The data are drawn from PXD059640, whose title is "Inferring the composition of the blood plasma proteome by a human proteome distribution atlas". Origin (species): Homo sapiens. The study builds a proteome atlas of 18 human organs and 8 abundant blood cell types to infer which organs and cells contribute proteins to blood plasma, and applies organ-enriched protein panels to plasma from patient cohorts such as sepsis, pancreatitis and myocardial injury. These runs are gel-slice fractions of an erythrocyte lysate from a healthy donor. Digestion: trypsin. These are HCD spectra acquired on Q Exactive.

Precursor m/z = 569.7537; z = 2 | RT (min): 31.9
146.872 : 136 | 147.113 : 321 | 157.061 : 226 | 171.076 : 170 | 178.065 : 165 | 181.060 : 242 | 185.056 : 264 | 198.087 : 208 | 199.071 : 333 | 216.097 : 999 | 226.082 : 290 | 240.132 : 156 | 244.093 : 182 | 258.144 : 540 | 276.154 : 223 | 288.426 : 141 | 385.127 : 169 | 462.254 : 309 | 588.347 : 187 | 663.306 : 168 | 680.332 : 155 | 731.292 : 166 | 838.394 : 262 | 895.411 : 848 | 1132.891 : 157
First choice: NEGGTW[+31.9898]SVEK
P(correct): 90%
Close rivals: none
Modifications: dioxidation on W6; Elemental formula: C47H71N13O20; Calculated monoisotopic mass: 1137.4938 Da; Mass error: -0.9 ppm; Explained intensity: 61%; Bonds covered: 6 of 9; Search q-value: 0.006; Source protein: Methanethiol oxidase (SELENBP1, Q13228); Stretches of unproven order: N1-E2, G4-T5, S7-V8
Explained peaks: 147.113: y1, 216.097: a2, 226.082: b2-H2O, 244.093: b2, 258.144: y2-H2O, 276.154: y2, 462.254: y4, 663.306: y5-NH3, 680.332: y5, 838.394: y7, 895.411: y8